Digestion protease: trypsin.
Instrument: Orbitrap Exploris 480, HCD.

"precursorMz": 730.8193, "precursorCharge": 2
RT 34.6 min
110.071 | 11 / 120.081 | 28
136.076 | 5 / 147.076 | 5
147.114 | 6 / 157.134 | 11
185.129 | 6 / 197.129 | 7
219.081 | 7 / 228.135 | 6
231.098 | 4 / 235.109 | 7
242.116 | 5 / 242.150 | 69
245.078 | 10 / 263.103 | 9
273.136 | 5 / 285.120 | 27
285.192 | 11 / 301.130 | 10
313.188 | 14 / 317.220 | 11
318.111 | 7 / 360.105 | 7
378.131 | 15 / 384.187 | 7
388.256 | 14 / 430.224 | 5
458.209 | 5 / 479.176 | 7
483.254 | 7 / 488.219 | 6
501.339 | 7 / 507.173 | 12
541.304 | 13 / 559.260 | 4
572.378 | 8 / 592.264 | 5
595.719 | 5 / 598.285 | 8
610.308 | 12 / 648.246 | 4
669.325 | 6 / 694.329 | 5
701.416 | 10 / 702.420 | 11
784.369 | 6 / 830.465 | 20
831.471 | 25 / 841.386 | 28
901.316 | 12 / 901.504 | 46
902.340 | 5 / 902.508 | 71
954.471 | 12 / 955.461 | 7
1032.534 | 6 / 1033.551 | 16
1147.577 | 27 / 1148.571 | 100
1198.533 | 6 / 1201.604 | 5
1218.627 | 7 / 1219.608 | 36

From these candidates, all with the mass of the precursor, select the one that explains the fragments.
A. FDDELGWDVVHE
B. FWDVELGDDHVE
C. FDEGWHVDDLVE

Option A.

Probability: 99%
Fragment annotation: {"y2": 285.120, "y3": 384.187, "y4": 483.254, "y5": 598.285, "y6": 784.369, "y7": 841.386, "y8": 954.471, "y10": 1198.533, "b2": 263.103, "b3": 378.131, "b4": 507.173, "a2": 235.109, "a4": 479.176, "internal-DDE": 360.105, "imm(H)": 110.071, "imm(F)": 120.081}